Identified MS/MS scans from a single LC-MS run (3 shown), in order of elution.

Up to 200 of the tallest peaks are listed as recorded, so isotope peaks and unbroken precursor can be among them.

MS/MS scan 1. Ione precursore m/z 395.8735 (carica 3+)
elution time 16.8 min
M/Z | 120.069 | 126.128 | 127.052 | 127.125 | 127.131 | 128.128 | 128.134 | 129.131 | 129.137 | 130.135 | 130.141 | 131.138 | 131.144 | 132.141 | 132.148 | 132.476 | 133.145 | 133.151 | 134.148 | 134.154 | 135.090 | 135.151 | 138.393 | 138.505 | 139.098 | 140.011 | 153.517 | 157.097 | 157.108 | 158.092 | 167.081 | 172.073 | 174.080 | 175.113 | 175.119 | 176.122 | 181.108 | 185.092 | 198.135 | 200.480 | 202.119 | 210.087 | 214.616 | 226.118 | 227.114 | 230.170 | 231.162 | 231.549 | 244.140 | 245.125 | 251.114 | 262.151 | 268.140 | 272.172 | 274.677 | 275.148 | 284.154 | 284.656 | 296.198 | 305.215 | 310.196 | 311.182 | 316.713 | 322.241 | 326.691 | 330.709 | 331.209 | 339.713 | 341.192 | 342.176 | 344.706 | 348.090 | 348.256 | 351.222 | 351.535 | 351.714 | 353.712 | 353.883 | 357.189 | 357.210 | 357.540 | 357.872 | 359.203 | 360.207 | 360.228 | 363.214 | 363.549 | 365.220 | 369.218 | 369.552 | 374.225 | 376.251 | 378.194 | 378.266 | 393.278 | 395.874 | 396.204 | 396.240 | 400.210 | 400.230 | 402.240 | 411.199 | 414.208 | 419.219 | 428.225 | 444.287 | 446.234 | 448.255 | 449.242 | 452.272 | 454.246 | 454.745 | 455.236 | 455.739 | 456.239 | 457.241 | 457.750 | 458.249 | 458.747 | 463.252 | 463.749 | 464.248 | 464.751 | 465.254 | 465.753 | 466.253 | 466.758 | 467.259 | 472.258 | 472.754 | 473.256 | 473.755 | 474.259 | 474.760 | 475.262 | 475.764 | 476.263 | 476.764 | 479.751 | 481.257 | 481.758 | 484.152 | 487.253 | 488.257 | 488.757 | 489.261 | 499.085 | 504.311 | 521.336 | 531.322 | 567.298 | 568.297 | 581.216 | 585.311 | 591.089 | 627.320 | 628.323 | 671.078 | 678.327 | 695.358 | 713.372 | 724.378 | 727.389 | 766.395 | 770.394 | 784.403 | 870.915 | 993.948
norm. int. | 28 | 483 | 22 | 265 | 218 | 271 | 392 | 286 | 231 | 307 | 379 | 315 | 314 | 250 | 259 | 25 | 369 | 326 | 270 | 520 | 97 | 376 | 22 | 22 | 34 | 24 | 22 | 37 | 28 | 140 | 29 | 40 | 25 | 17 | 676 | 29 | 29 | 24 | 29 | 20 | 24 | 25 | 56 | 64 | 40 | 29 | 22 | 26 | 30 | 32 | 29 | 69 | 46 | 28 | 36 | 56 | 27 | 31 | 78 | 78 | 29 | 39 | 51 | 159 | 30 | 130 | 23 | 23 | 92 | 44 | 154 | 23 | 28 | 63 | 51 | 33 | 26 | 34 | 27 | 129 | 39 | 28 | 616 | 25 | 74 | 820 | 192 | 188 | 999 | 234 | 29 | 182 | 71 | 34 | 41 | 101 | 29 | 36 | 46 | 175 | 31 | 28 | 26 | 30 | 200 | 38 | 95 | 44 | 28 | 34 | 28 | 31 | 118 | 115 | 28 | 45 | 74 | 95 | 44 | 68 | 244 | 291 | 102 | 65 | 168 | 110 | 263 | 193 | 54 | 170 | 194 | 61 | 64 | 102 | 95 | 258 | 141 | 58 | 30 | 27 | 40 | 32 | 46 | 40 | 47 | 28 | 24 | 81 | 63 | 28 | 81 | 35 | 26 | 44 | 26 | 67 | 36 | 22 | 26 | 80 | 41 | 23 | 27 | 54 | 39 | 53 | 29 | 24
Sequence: (tmtpro)-AQRS(ph)PSR, 99%
Precursor error: -0.1 ppm; Bond coverage: 6 of 6
Ion assignments: 126.128: reporter; 127.125: reporter; 127.131: reporter; 128.128: reporter; 128.134: reporter; 129.131: reporter; 129.137: reporter; 130.135: reporter; 130.141: reporter; 131.138: reporter; 131.144: reporter; 132.141: reporter; 132.148: reporter; 133.145: reporter; 133.151: reporter; 134.148: reporter; 134.154: reporter; 135.151: reporter; 157.108: y1-H2O+; 158.092: y1-NH3+; 175.119: y1+; 176.122: y1+ iso1; 214.616: y4-H3PO4++; 244.140: y2-H2O+; 245.125: y2-NH3+; 262.151: y2+; 305.215: cleaved tag; 330.709: b3++; 331.209: b3++ iso1; 341.192: y3-H2O+; 342.176: y3-NH3+; 348.256: a1+; 359.203: y3+; 360.207: y3+ iso1; 363.214: prec-H3PO4+++; 363.549: prec-H3PO4+++ iso1; 365.220: b4-H3PO4++; 376.251: b1+; 395.874: prec+++; 414.208: b4++; 428.225: y4-H3PO4+; 504.311: b2+

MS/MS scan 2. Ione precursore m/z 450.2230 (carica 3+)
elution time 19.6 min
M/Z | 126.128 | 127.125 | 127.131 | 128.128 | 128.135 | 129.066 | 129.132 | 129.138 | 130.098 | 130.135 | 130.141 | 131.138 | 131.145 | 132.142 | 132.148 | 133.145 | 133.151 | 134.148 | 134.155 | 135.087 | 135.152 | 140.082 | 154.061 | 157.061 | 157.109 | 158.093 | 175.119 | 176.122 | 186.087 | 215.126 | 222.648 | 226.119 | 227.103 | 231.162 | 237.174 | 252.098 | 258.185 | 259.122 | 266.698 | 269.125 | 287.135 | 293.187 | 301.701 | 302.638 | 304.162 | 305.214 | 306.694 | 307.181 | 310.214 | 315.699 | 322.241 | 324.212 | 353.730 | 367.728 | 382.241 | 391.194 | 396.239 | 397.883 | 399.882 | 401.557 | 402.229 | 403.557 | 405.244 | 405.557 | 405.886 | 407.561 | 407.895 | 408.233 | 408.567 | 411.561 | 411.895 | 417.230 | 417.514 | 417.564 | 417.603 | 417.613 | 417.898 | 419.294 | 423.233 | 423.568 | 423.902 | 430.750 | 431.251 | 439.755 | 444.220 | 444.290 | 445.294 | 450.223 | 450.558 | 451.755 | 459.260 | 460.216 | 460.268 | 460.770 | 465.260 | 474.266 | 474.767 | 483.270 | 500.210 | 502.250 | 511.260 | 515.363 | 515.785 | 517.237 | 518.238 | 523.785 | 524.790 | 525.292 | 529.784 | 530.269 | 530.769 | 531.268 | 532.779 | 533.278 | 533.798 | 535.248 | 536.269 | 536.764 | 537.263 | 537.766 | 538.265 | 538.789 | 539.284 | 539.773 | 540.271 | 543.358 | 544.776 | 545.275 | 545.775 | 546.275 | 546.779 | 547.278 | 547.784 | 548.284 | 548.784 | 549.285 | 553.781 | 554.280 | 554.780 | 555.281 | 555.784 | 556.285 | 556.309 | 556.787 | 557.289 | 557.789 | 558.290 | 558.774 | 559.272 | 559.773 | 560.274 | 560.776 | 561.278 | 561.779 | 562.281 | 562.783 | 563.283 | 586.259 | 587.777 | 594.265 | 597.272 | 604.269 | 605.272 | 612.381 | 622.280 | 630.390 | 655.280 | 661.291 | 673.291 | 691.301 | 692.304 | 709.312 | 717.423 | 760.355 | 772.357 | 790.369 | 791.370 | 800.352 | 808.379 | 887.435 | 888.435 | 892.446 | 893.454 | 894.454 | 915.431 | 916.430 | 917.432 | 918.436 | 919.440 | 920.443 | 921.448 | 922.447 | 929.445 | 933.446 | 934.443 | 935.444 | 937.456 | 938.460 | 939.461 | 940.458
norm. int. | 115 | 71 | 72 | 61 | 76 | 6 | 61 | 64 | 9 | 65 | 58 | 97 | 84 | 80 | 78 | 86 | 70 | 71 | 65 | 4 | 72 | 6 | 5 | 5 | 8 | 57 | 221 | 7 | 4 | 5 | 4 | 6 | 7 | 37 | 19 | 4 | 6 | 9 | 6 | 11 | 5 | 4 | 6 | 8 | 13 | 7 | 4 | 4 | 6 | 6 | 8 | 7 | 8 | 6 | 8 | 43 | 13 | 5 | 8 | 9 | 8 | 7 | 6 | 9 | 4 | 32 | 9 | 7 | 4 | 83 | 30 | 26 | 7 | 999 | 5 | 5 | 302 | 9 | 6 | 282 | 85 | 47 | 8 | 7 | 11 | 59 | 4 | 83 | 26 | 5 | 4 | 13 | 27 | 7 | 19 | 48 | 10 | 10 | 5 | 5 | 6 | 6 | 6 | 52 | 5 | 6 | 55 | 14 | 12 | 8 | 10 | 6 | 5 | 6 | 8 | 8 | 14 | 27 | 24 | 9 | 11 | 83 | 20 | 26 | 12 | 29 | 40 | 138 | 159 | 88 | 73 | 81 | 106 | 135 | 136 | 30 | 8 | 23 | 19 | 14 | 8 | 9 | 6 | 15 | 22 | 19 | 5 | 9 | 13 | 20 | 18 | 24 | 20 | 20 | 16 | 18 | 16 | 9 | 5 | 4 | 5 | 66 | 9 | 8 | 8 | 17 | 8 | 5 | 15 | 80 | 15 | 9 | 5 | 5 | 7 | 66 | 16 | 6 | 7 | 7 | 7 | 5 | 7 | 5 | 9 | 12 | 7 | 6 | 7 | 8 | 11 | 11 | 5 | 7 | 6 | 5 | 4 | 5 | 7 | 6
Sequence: (tmtpro)-RVSSGS(ph)SER, 98%
Precursor error: +0.2 ppm; Bond coverage: 7 of 8
Ion assignments: 126.128: reporter; 127.125: reporter; 127.131: reporter; 128.128: reporter; 128.135: reporter; 129.132: reporter; 129.138: reporter; 130.135: reporter; 130.141: reporter; 131.138: reporter; 131.145: reporter; 132.142: reporter; 132.148: reporter; 133.145: reporter; 133.151: reporter; 134.148: reporter; 134.155: reporter; 135.152: reporter; 157.109: y1-H2O+; 158.093: y1-NH3+; 175.119: y1+; 176.122: y1+ iso1; 231.162: b1++; 259.122: y5-H3PO4++; 287.135: y2-NH3+; 302.638: y6-H3PO4++; 304.162: y2+; 305.214: cleaved tag; 315.699: b3-NH3++; 324.212: b3++; 367.728: b4++; 391.194: y3+; 396.239: b5++; 417.564: prec-H3PO4+++; 417.898: prec-H3PO4+++ iso1; 430.750: b6-H3PO4++; 431.251: b6-H3PO4++ iso1; 444.220: prec-H2O+++; 450.223: prec+++; 450.558: prec+++ iso1; 460.216: y4-H3PO4+; 474.266: b7-H3PO4++; 474.767: b7-H3PO4++ iso1; 517.237: y5-H3PO4+; 518.238: y5-H3PO4+ iso1; 538.789: b8-H3PO4++; 543.358: b2-NH3+; 587.777: b8++; 604.269: y6-H3PO4+; 605.272: y6-H3PO4+ iso1; 630.390: b3-NH3+; 691.301: y7-H3PO4+; 692.304: y7-H3PO4+ iso1; 717.423: b4-NH3+; 790.369: y8-H3PO4+; 791.370: y8-H3PO4+ iso1

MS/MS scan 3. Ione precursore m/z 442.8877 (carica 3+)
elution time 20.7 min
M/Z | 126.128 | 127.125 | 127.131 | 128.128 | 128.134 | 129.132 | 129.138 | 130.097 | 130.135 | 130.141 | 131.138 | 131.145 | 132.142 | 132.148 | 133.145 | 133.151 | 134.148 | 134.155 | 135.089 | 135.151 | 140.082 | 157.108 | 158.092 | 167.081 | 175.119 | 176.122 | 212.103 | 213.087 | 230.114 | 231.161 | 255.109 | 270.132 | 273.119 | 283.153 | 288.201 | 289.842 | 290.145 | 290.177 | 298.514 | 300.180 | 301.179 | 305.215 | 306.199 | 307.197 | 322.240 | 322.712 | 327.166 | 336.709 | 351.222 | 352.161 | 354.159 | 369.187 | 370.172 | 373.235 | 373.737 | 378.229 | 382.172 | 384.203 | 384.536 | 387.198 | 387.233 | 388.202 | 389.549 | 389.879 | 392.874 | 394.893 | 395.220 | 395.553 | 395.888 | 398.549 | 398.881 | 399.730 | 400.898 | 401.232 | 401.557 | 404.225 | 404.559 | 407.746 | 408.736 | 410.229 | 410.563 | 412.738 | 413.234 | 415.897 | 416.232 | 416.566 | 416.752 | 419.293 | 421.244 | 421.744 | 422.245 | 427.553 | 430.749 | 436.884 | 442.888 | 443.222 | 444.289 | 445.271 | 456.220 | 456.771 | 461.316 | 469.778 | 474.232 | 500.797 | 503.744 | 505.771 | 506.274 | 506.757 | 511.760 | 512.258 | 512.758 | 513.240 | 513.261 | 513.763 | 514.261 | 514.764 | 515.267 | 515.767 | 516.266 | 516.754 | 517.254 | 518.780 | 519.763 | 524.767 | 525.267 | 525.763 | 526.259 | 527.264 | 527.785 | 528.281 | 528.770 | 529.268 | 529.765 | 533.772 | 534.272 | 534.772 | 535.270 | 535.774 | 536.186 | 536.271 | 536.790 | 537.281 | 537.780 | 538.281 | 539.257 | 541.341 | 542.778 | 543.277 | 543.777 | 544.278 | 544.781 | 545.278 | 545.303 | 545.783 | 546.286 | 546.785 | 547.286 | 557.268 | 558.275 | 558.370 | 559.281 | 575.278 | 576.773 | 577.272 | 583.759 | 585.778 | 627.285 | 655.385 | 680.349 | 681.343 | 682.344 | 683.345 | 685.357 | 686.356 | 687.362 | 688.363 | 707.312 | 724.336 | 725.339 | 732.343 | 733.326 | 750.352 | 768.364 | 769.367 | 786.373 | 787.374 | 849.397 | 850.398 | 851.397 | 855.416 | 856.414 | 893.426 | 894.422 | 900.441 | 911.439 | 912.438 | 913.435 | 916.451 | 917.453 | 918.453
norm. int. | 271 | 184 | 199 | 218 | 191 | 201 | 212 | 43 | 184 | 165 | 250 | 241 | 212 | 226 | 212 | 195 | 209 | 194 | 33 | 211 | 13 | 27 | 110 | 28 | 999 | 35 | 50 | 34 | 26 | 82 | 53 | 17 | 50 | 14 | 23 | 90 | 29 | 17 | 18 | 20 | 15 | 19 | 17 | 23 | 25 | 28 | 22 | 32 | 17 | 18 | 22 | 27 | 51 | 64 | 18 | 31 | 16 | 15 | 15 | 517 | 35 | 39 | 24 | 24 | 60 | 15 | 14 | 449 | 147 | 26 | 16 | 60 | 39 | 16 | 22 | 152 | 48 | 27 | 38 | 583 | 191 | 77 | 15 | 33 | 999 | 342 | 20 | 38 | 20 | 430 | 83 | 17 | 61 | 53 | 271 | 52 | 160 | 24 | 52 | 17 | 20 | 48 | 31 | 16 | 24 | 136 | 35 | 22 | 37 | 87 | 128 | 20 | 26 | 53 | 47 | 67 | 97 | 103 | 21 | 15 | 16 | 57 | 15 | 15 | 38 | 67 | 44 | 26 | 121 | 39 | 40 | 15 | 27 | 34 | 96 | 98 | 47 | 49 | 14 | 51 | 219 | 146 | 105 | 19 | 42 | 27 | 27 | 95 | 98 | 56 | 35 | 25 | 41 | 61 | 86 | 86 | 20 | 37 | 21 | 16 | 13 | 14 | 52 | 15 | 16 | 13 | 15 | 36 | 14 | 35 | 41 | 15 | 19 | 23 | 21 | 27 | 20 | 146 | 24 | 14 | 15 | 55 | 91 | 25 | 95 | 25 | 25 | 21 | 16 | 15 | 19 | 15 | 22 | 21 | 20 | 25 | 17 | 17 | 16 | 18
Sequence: (tmtpro)-RPNTS(ph)PDR, 85%; alternatively (tmtpro)-RPNT(ph)SPDR, 10%
Precursor error: -0.1 ppm; Bond coverage: 7 of 7
Ion assignments (best match): 126.128: reporter; 127.125: reporter; 127.131: reporter; 128.128: reporter; 128.134: reporter; 129.132: reporter; 129.138: reporter; 130.135: reporter; 130.141: reporter; 131.138: reporter; 131.145: reporter; 132.142: reporter; 132.148: reporter; 133.145: reporter; 133.151: reporter; 134.148: reporter; 134.155: reporter; 135.151: reporter; 157.108: y1-H2O+; 158.092: y1-NH3+; 175.119: y1+; 176.122: y1+ iso1; 231.161: b1++; 273.119: y2-NH3+; 290.145: y2+; 305.215: cleaved tag; 336.709: b3++; 369.187: y3-H2O+; 370.172: y3-NH3+; 378.229: b4-H2O++; 387.198: y3+; 387.233: b4++; 388.202: y3+ iso1; 410.229: prec-H3PO4+++; 410.563: prec-H3PO4+++ iso1; 421.744: b5-H3PO4++; 422.245: b5-H3PO4++ iso1; 436.884: prec-H2O+++; 442.888: prec+++; 443.222: prec+++ iso1; 456.220: y4-H3PO4+; 461.316: b1+; 527.785: b7-H3PO4++; 536.186: y4-H2O+; 541.341: b2-NH3+; 557.268: y5-H3PO4+; 558.275: y5-H3PO4+ iso1; 558.370: b2+; 559.281: y5-H3PO4+ iso2; 576.773: b7++; 577.272: b7++ iso1; 655.385: b3-NH3+; 768.364: y7-H3PO4+; 769.367: y7-H3PO4+ iso1

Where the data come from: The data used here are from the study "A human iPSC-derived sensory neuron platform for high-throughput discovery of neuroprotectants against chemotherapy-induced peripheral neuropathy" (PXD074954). The origin of the sample is Homo sapiens. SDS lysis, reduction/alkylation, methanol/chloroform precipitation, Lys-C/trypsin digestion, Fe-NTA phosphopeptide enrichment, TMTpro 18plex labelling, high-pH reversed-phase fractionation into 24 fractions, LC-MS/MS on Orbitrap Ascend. Sample conditions: run type: fraction series; extract: Fe-NTA phosphopeptide enrichment; fraction: 21. Digestion of the proteins employed trypsin. Precursors were fragmented using HCD; instrument: Orbitrap Ascend.